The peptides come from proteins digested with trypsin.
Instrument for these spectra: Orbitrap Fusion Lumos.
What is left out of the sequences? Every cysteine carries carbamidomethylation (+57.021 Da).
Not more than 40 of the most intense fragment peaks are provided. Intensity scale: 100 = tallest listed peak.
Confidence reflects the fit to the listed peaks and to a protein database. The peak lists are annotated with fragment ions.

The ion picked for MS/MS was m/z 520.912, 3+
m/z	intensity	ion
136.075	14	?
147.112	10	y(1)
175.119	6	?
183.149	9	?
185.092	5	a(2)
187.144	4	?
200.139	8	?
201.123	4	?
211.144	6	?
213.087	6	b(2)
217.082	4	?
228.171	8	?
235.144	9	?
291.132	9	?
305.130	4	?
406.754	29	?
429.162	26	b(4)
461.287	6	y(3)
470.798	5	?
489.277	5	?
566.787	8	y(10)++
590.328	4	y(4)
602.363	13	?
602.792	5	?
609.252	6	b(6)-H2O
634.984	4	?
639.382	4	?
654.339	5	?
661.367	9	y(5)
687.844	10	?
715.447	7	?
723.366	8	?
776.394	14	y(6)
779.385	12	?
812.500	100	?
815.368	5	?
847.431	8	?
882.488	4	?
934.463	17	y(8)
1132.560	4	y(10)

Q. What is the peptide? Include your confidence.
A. PDTDPTASDAEWKK, confident, 98%

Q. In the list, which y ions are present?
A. y1, y3, y4, y5, y6, y8 and y10.

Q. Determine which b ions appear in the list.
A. b2 and b4.

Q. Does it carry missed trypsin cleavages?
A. 1 skipped, after K13.